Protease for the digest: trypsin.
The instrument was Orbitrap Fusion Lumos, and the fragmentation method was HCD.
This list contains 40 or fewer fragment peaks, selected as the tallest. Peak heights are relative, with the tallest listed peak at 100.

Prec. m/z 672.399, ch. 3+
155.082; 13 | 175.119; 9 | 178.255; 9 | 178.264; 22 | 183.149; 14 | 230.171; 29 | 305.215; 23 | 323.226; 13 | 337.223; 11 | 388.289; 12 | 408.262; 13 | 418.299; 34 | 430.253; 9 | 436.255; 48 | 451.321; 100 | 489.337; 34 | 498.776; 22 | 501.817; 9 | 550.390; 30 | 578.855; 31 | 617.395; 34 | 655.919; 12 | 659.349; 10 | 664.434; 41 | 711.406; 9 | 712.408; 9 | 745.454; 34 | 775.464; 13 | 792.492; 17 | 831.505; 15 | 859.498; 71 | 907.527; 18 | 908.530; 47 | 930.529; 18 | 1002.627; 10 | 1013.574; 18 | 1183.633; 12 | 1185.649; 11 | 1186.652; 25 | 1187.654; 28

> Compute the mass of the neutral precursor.
2014.175 Da, from (m/z − 1.00728) × 3.

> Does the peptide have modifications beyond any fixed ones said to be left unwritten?
Yes. Modification entry: a TMTpro tag on the N-terminus and a TMTpro tag on K13.

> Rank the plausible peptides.
1. [TMTpro]-LAQQNPGPLQNVK[TMTpro] (0.90)

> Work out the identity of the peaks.
155.08 -> internal PG, 305.22 -> cleaved tag, 418.30 -> b1, 451.32 -> y1, 489.34 -> b2, 501.82 -> y6++, 550.39 -> y2, 578.86 -> y8++, 617.40 -> b3, 664.43 -> y3, 745.45 -> b4, 775.46 -> y4-NH3, 792.49 -> y4, 831.51 -> a5, 859.50 -> b5, 1002.63 -> y6, 1013.57 -> b7

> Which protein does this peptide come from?
T-cell activation inhibitor, mitochondrial (TCAIM, Q66JZ4), residues 253 to 265.

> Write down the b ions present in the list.
b1, b2, b3, b4, b5 and b7.

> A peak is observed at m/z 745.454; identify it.
m/z 745.454 is identified as b4, representing the first 4 residues (LAQQ), charge 1+.